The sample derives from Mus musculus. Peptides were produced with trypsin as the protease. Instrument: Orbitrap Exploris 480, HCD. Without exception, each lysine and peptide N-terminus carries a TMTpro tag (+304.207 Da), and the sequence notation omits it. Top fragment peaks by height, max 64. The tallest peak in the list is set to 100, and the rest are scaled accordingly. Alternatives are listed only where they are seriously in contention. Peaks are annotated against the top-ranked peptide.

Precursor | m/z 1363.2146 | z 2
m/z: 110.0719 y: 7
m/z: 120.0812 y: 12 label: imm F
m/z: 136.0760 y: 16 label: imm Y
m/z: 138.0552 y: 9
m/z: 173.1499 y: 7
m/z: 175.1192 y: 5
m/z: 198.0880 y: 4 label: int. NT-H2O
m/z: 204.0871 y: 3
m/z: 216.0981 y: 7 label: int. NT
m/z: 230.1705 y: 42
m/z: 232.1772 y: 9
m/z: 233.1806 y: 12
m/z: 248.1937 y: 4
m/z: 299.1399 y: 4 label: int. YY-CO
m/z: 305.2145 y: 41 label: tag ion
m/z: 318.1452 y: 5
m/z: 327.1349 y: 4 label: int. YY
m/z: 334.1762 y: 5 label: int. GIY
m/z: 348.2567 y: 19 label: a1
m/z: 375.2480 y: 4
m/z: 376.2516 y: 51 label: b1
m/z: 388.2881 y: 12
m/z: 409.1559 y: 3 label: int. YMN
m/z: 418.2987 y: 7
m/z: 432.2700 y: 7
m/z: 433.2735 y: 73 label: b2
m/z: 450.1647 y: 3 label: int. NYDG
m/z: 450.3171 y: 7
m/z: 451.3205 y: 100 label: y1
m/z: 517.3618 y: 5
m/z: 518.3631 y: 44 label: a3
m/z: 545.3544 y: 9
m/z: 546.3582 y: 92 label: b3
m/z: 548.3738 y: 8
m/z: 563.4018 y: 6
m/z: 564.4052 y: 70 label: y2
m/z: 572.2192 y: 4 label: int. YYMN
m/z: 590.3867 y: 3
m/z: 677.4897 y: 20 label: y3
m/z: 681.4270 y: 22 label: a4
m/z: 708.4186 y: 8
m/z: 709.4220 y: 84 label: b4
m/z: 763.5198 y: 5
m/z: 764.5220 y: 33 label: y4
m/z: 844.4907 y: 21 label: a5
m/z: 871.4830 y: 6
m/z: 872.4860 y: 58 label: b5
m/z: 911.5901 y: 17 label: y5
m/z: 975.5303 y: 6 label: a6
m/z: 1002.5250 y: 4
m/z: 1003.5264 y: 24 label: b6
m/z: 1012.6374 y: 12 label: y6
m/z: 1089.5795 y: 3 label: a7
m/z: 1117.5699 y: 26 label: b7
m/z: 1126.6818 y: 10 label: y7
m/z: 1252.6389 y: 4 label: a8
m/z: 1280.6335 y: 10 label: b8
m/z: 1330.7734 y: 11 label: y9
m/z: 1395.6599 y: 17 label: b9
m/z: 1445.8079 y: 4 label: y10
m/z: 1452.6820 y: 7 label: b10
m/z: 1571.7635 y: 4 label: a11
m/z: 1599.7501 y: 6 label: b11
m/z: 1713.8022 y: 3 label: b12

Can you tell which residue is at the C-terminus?
Lysine, i.e. K.

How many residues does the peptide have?
18 residues long.

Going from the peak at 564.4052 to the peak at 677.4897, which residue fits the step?
They sit 113.0845 apart, and that matches leucine or isoleucine (L/I) (residue mass 113.0841).

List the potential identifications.
AGIYYMNYDGFNTFSILK
Certainty: 99%

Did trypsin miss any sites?
No.

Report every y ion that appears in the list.
y1, y2, y3, y4, y5, y6, y7, y9 and y10.